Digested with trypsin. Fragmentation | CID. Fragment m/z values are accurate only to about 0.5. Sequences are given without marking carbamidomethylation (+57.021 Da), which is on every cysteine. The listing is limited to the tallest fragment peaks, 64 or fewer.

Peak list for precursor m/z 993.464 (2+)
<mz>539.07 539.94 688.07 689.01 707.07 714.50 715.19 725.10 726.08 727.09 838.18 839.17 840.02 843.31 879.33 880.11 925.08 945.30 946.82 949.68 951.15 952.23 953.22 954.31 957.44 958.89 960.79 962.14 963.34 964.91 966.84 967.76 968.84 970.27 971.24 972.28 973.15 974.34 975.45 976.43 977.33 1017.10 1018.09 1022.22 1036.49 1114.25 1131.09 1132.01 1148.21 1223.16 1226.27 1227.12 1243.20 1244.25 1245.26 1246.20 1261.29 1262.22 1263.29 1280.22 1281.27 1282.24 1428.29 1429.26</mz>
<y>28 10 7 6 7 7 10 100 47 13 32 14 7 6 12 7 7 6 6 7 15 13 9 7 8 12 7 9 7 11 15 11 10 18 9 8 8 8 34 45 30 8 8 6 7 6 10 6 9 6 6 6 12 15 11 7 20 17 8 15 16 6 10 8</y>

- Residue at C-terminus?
  R = arginine.

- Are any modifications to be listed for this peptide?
  Modifications to report: none.

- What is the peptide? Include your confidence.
  EVTDNFGSNALIGEGSYGR (confidence 0.99)

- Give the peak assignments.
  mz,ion
539.07,y5
539.94,y5 isotope
688.07,b6-H2O
707.07,y7-H2O
725.10,y7
726.08,y7 isotope
838.18,y8
839.17,y8 isotope
879.33,y17 2+
951.15,y9
1017.10,b10-H2O
1022.22,y10
1148.21,b11
1244.25,b12-NH3
1245.26,b12-NH3 isotope
1261.29,b12
1262.22,b12 isotope
1280.22,y13

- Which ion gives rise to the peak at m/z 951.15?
  Peak at m/z 951.15, assigned y9: the last 9 residues (LIGEGSYGR), charge 1+.